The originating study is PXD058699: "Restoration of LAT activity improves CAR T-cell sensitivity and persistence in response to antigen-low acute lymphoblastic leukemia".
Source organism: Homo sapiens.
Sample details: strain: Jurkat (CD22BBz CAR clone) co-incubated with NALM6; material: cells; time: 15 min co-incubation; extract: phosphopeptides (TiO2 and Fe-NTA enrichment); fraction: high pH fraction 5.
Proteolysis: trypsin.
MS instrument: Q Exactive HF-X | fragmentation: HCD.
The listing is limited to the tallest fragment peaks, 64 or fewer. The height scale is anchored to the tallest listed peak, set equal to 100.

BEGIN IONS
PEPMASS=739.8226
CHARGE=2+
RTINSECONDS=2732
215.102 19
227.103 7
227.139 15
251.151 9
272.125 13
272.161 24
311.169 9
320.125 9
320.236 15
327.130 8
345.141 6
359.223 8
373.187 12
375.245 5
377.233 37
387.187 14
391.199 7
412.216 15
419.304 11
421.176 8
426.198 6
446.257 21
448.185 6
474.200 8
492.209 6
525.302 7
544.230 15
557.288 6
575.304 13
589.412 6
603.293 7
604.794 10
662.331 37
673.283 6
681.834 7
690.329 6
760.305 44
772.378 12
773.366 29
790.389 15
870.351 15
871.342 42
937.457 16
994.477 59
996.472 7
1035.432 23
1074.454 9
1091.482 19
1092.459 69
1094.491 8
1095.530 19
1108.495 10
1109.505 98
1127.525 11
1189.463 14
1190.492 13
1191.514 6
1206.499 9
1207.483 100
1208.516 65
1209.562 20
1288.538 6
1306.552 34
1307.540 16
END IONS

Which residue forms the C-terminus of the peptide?
Lysine (K)

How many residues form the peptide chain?
A total of 13 residues.

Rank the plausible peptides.
TAVDGFQSES[+79.9663]PEK[+4.0251]
Conf.: very strong
Runners-up: none found

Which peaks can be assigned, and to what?
377.233: y3 +PEK[+4.0251]; 544.230: y4 +S[+79.9663]; 760.305: y6 +SE; 1035.432: y8 +FQ; 1092.459: y9 +G; 1207.483: y10 +D; 1306.552: y11 +V; 272.161: b3 +TAV; 387.187: b4 +D; 359.223: y3-H2O; 446.257: y4-H3PO4; 575.304: y5-H3PO4; 662.331: y6-H3PO4; 790.389: y7-H3PO4; 870.351: y7-H2O; 871.342: y7-NH3; 937.457: y8-H3PO4; 994.477: y9-H3PO4; 1074.454: y9-H2O; 1109.505: y10-H3PO4; 1189.463: y10-H2O; 1288.538: y11-H2O; 604.794: y11-H3PO4^2; 426.198: b5-H2O; 215.102: internal VD; 227.103: internal PE; 272.125: internal VDG; 320.125: internal DGF; 327.130: internal QSE-H2O; 345.141: internal QSE; 448.185: internal DGFQ; 492.209: internal FQSE

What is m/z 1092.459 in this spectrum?
Assignment for m/z 1092.459: y9, i.e. the last 9 residues (GFQSESPEK), charge 1+.

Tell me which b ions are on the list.
b3 and b4.